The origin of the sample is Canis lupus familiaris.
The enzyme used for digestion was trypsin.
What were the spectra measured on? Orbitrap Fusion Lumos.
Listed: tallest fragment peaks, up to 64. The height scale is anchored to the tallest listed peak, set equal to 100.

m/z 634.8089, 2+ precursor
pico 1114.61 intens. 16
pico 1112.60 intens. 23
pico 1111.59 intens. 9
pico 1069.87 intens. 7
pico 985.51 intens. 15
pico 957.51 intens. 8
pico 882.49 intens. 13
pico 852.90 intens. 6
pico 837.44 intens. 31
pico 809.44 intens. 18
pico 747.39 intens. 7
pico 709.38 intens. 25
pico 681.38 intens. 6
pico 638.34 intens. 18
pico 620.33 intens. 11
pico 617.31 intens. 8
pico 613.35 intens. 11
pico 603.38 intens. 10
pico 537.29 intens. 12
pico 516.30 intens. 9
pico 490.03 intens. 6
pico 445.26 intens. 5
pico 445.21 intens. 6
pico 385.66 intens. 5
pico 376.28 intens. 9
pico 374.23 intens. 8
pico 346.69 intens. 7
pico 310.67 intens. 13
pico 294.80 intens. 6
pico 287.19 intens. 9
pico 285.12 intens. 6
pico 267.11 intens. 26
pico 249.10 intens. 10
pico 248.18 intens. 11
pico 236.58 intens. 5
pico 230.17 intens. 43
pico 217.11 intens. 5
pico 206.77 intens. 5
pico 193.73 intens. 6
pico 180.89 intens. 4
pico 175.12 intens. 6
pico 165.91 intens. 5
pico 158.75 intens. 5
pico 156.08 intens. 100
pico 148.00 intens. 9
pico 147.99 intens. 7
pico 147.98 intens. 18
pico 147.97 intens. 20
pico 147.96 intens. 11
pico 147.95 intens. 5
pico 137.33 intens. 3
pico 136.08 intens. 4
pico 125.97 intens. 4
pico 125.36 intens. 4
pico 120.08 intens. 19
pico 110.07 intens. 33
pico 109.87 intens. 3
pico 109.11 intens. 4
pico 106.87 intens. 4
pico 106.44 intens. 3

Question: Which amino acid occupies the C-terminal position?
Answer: Histidine, written H.

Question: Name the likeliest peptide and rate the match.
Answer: [TMT6plex]-GSYTAQFEH, probability 99%

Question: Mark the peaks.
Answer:
110.07 immonium H
120.08 immonium F
136.08 immonium Y
156.08 y1
230.17 whole tag
267.11 y2-H2O
285.12 y2
287.19 b1
374.23 b2
537.29 b3
620.33 b4-H2O
638.34 b4
681.38 a5
709.38 b5
809.44 a6
837.44 b6

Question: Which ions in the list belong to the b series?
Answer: b1, b2, b3, b4, b5 and b6.

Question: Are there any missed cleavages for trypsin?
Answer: No missed sites.